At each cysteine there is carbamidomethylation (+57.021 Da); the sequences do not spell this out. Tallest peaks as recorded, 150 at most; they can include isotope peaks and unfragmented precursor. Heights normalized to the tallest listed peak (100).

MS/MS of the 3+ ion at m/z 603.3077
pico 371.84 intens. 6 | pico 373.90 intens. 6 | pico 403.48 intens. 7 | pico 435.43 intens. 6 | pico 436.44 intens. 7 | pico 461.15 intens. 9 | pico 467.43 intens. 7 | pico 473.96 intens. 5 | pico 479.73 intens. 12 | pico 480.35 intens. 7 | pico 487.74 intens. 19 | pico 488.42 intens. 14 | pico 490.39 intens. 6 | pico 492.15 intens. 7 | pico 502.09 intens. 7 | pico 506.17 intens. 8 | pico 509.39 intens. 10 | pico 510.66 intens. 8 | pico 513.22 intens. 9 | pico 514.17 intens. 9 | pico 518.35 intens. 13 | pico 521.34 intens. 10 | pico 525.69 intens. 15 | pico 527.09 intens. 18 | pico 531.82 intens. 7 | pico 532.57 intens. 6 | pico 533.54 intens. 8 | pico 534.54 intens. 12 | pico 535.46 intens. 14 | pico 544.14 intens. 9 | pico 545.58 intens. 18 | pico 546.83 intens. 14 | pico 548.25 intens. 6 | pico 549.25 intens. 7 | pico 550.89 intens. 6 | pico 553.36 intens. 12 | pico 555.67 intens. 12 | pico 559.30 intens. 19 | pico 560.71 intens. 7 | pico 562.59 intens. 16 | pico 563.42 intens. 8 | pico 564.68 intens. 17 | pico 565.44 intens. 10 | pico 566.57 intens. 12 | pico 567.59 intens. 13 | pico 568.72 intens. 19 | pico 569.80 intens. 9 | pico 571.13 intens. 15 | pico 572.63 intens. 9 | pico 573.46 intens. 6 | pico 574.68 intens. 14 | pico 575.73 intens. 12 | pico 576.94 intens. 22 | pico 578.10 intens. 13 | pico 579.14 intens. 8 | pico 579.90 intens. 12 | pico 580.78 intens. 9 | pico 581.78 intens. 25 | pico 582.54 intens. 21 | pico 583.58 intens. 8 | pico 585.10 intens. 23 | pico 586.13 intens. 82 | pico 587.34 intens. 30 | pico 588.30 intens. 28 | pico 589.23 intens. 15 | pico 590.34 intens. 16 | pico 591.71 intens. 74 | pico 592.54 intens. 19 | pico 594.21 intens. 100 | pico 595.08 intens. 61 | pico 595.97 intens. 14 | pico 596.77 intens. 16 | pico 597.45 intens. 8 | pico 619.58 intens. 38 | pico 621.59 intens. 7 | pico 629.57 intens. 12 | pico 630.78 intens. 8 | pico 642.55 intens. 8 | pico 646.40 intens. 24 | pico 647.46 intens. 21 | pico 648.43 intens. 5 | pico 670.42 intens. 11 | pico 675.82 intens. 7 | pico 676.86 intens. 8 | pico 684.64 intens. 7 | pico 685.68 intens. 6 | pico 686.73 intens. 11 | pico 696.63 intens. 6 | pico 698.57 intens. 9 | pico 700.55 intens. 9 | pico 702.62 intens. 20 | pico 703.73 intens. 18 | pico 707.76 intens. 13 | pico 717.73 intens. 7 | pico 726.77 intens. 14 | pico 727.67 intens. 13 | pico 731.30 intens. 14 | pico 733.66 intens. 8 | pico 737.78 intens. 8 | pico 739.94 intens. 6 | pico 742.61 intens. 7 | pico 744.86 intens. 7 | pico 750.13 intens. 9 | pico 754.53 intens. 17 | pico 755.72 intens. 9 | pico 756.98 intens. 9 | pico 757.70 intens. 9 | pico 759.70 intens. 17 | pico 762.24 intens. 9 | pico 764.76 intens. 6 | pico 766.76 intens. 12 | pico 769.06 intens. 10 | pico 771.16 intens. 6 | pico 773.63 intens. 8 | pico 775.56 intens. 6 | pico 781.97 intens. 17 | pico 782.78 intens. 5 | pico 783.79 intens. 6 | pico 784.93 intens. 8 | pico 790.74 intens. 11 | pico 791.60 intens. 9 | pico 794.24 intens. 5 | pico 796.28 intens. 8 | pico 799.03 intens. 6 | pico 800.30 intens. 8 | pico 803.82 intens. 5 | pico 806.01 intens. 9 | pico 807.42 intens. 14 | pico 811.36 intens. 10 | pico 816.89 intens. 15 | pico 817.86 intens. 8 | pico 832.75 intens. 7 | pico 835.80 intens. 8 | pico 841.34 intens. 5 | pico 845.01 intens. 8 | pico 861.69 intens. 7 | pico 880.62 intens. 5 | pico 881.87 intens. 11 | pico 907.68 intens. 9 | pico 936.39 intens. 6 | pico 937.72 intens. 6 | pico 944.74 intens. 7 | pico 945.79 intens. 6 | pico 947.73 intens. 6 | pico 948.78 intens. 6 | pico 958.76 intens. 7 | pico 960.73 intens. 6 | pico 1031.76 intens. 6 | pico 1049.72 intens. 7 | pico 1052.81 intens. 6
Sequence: EVQTLSVYEINELDR (confidence 90%)
Modified residues: none; Calculated monoisotopic mass: 1806.9000 Da; Intensity explained: 5%; Cleavages seen: 2 of 14; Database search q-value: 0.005; Source protein: allene-oxide cyclase (SELMODRAFT_124720, D8RE72); Protein positions: 6-20
Labelled peaks:
ion	m/z
y5	646.40
y10^2	619.58
b10^2	581.78

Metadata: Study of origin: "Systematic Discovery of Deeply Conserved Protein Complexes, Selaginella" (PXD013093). The biological source of the sample is Selaginella moellendorffii. Sample details: run type: fraction series; material: green tissue; extract: native protein extract, size exclusion chromatography; fraction: SEC fraction 30. The sample was digested using trypsin. Spectra were acquired on Orbitrap Fusion Lumos. Fragment masses are of low resolution, good to about 0.5 m/z.